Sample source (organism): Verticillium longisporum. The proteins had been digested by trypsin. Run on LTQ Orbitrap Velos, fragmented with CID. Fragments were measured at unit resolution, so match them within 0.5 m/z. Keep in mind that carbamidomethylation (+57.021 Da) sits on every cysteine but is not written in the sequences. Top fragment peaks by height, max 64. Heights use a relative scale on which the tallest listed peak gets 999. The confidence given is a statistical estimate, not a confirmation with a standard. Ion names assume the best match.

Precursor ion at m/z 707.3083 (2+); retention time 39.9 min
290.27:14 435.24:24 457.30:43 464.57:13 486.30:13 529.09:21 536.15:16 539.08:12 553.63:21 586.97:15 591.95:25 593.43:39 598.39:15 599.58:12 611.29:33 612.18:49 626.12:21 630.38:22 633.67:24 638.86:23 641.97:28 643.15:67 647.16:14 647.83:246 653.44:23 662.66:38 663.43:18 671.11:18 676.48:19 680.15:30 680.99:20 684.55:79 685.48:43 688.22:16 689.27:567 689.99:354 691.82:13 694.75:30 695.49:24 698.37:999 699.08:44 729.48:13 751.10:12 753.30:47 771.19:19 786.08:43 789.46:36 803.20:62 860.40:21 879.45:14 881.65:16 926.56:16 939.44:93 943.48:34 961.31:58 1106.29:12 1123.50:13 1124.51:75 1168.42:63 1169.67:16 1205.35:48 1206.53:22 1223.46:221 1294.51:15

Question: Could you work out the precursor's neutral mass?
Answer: Mass (neutral) 1412.602 Da, computed as (m/z − 1.00728) × 2.

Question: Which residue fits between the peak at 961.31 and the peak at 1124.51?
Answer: That is a gap of 163.20, so it matches tyrosine (Y) (residue mass 163.06).

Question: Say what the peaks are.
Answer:
- 611.29: y6
- 457.30: b5
- 643.15: b6
- 803.20: b7
- 860.40: b8
- 961.31: b9
- 1124.51: b10
- 1223.46: b11
- 435.24: y4-H2O
- 753.30: y7-H2O
- 939.44: y8-H2O
- 1168.42: y11-H2O
- 626.12: b6-NH3
- 943.48: b9-H2O
- 1205.35: b11-H2O
- 698.37: prec-H2O²⁺

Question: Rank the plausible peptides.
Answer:
  LNGGDWCGTYVAT, 99%

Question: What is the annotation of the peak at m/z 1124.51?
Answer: Identity of m/z 1124.51: b10 - the first 10 residues (LNGGDWCGTY), charge 1+.

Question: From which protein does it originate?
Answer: Uncharacterized protein (BN1708_006741, A0A0G4KN56), residues 163 to 175.